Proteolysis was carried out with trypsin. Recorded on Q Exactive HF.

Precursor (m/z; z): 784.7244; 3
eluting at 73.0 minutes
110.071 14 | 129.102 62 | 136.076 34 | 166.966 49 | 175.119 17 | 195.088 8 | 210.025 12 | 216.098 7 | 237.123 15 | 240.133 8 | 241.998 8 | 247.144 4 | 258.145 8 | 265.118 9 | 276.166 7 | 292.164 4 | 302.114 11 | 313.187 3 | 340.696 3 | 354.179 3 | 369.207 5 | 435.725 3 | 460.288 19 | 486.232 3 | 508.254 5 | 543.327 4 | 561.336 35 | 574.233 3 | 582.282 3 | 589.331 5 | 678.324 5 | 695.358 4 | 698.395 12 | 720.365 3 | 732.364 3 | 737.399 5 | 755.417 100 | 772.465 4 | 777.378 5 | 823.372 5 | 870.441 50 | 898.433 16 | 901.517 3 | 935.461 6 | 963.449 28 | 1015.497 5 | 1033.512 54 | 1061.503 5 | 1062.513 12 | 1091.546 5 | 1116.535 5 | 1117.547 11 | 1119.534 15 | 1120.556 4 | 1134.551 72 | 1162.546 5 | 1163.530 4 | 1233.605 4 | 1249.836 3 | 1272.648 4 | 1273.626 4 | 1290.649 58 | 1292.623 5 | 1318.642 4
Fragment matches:
755.417  y7
1134.551  y10
1290.649  y12
1033.512  y9
870.441  y8
561.336  y5
136.076  imm(Y)
963.449  b9
460.288  y4
175.119  y1
237.123  int TY-CO
1119.534  b11
110.071  imm(H)
1062.513  b10
698.395  y6
1117.547  y10-NH3
265.118  int TY
195.088  int GH
240.133  int GVT-H2O
258.145  int GVT
276.166  y2
216.098  int SQ
935.461  a9
1091.546  a11
1116.535  y10-H2O
678.324  b6
777.378  b7
1015.497  y9-H2O
737.399  y7-H2O
369.207  y7-H2O 2+
508.254  y9-H2O 2+
1273.626  y12-NH3
1233.605  y11
1272.648  y12-H2O
292.164  b2
695.358  y13 2+
543.327  y5-H2O
435.725  y8 2+
340.696  y6-H2O 2+
First choice: KYSQGNVS[+27.9949]AVGVTYDGHTALTR
Probability: 85%
Modified residues: formylation on S8
Molecular formula: C101H158N30O35
Calculated monoisotopic mass: 2351.1506 Da
Mass error: +0.3 ppm
Matched intensity: 74%
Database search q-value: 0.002
Stretches of unproven order: K1-Y2, S3-N6, S8-A9, A19-L20